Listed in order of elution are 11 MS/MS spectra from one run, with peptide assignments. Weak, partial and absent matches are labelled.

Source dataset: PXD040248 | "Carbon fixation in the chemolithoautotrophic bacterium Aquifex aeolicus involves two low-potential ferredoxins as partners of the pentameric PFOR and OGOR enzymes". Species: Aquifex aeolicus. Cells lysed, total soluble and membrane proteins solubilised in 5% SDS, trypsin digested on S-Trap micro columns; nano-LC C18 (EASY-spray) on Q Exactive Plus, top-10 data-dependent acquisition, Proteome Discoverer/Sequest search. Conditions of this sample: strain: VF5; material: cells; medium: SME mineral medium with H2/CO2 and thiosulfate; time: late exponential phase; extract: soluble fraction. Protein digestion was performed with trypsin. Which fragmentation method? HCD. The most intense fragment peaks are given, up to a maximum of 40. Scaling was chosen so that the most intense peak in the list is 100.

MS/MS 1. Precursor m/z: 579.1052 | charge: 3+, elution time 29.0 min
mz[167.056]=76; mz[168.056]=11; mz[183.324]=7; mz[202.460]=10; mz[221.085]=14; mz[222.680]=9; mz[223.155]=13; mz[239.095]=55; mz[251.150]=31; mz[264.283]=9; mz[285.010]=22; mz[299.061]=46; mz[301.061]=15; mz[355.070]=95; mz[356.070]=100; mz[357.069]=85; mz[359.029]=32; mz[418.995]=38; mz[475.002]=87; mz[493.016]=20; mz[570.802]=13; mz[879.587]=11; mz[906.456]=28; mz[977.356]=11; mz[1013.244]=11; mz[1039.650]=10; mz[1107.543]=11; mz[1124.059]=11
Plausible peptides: not identified

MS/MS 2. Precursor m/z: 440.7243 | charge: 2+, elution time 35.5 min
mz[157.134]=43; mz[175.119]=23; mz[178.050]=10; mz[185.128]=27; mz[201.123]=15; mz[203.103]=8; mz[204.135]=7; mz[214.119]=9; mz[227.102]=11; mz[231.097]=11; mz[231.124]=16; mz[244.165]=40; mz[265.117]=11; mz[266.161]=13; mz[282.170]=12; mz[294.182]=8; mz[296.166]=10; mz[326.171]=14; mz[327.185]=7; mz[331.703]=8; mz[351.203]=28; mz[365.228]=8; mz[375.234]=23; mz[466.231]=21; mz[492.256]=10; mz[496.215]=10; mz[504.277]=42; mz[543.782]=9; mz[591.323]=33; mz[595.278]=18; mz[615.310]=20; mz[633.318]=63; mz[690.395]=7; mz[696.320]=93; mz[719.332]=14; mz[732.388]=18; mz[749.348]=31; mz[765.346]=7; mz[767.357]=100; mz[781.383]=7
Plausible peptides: unidentified
Seems to contain ions of: KHPEVVEESIR, charge 3, m/z 441.57; its peaks: 175.12 [y1] | 266.16 [b2] | 375.23 [y3] | 492.26 [b4] | 504.28 [y4] | 591.32 [b5] | 633.32 [y5] | 690.40 [b6] | 732.39 [y6]

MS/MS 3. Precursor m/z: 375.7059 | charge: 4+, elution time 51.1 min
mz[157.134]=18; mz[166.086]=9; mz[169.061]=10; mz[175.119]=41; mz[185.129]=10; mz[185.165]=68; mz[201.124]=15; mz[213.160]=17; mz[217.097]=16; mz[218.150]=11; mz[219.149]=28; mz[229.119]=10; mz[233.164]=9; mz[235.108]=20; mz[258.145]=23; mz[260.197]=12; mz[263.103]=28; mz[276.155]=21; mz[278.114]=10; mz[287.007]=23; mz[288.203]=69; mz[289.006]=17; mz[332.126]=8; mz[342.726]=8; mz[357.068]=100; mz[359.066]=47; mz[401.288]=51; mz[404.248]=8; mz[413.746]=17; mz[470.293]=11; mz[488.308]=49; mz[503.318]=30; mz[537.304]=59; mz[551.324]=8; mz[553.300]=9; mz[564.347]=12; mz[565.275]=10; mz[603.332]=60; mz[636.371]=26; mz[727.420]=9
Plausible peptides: unidentified

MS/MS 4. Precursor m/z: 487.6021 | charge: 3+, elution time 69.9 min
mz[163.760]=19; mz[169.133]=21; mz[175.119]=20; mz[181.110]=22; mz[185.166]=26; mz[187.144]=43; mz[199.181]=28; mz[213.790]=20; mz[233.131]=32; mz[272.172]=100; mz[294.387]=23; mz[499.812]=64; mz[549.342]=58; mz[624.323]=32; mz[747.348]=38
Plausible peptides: {"TDM(ox)VIISTGVRPR": "moderate"}
Interpreted peaks: 272.17 [y2] | 499.81 [y9²⁺] | 549.34 [y10²⁺] | 175.12 [y1]

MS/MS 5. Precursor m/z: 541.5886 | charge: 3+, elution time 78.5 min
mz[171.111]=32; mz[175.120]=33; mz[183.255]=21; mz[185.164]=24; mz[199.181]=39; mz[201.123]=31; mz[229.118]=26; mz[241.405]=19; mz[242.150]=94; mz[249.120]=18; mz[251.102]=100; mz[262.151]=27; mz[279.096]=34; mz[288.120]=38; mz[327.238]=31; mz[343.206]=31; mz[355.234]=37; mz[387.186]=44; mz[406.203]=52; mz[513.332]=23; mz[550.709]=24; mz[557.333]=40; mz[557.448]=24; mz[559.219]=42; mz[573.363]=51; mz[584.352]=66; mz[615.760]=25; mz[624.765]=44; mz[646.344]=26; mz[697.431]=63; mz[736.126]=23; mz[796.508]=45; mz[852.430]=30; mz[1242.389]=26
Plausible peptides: no reliable match

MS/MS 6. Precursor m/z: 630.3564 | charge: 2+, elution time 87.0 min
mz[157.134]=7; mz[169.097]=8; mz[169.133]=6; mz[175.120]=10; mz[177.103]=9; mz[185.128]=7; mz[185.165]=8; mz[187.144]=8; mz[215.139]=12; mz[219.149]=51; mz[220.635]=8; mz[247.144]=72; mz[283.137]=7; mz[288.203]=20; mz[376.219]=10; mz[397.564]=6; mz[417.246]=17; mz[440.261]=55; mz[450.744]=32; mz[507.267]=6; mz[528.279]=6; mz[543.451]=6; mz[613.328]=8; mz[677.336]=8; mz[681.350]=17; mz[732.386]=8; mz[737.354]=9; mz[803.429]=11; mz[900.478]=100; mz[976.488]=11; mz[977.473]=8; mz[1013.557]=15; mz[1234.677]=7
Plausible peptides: no reliable match

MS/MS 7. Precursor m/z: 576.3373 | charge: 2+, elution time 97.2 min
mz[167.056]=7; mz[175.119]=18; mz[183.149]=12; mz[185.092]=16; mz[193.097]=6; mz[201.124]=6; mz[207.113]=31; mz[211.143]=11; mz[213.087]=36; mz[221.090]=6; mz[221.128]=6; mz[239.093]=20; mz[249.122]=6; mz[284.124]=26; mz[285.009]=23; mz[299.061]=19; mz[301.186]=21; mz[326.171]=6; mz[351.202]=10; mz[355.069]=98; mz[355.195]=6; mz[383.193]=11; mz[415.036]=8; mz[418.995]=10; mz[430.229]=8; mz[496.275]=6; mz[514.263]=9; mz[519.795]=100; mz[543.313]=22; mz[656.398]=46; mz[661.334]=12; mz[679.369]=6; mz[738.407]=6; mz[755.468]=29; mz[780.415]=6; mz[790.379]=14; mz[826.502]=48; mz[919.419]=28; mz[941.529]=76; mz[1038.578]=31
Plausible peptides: unassigned
Seems to contain ions of: AYEEFYGFK, charge 2, m/z 577.26; its peaks: 351.20 [y3] | 514.26 [y4] | 661.33 [y5] | 790.38 [y6] | 919.42 [y7]

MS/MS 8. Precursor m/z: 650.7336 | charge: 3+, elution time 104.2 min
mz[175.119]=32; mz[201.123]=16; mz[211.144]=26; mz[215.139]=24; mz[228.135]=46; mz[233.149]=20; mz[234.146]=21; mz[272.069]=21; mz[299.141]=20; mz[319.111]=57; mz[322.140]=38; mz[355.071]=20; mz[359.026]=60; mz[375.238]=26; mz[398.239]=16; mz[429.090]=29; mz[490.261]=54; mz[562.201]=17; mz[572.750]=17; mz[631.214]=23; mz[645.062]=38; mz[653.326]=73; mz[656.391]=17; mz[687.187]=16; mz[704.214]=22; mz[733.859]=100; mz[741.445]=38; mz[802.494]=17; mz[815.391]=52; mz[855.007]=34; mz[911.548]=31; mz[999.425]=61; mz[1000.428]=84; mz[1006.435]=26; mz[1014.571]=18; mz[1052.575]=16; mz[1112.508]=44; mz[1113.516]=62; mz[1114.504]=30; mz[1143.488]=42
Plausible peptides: {"KLNLGLIAITQRPANLSK": "strong"}
Interpreted peaks: 645.06 [precursor-NH3³⁺] | 741.45 [y14²⁺] | 855.01 [y16²⁺] | 911.55 [y17²⁺] | 234.15 [y2] | 1014.57 [y9] | 802.49 [b15²⁺] | 656.39 [y12²⁺]

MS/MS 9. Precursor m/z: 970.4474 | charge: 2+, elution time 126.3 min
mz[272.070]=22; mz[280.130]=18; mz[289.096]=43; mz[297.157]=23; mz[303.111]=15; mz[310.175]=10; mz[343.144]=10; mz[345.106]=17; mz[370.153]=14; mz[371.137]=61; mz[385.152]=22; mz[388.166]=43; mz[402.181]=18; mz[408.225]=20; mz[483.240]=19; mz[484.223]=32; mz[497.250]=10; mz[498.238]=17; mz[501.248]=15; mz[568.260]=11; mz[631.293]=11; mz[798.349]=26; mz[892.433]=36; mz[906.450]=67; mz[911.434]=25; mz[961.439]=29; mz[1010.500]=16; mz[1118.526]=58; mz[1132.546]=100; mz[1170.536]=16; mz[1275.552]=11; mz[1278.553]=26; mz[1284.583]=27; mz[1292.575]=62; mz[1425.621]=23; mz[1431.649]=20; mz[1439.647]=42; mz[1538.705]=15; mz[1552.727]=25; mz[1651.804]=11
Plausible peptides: no confident match
Seems to contain ions of: GGDDYFNC(cam)VLTEEEYK, charge 2, m/z 969.91; its peaks: 310.18 [y2] | 345.11 [b4] | 568.26 [y4] | 798.35 [y6] | 911.43 [y7] | 1010.50 [y8] | 1170.54 [y9] | 1284.58 [y10] | 1431.65 [y11]

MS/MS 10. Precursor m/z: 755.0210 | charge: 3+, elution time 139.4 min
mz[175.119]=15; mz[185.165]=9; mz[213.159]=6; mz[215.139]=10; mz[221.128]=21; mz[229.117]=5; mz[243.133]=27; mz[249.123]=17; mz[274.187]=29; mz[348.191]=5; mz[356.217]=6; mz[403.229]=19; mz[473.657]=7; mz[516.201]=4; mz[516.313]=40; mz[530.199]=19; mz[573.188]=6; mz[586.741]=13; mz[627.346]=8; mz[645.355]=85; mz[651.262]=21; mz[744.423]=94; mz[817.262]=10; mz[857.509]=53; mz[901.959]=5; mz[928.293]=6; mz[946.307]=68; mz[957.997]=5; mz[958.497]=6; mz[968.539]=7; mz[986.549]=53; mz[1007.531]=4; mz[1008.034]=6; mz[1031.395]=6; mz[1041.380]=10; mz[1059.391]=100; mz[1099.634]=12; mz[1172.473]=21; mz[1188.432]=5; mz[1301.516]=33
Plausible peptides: no reliable match

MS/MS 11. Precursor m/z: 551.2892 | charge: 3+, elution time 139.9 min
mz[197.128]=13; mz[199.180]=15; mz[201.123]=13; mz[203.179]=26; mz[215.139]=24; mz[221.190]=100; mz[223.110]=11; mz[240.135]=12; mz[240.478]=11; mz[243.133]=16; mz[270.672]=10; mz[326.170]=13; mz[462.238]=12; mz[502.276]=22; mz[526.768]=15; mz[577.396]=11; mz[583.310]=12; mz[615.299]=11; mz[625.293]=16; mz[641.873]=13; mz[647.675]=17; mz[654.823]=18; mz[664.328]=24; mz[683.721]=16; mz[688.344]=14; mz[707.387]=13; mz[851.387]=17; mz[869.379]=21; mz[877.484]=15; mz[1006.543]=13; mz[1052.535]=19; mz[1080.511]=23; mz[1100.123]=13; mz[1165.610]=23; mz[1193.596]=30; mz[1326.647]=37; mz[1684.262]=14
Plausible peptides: no confident match